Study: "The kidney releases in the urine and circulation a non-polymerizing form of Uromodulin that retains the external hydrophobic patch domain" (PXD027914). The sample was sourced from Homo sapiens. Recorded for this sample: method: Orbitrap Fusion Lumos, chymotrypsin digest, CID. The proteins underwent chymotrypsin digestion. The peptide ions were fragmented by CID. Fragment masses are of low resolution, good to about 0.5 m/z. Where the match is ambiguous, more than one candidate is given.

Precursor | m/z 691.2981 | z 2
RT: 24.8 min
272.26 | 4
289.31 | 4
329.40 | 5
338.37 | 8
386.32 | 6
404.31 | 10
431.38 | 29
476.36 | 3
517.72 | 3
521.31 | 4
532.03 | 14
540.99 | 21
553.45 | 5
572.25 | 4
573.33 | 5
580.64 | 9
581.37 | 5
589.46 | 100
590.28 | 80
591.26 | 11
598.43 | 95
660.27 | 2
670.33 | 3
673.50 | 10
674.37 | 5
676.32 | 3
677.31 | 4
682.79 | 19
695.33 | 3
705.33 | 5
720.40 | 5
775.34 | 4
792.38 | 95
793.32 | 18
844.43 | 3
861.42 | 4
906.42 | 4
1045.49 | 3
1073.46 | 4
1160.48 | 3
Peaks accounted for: 431.38 is y6²⁺; 476.36 is y3; 521.31 is b5; 532.03 is b9²⁺; 572.25 is y4-H2O; 573.33 is y4-NH3; 589.46 is b10²⁺; 660.27 is b6-NH3; 677.31 is b6; 705.33 is y5; 775.34 is b7-NH3; 792.38 is b7; 793.32 is b7+i; 844.43 is y6-NH3; 861.42 is y6; 906.42 is b8; 1045.49 is b9-NH3; 1073.46 is y8-NH3; 1160.48 is b10-NH3
Peptide call: SGFNDRDNRDW [secure, 99%]
Monoisotopic mass: 1380.5807 Da
Error: +0.7 ppm
Bond coverage: 6 of 10
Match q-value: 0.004
Organism: Homo sapiens
Precursor neutral mass: 1380.582 Da
Termini: one end was not made by the enzyme
Stretches of unproven order: S1-D5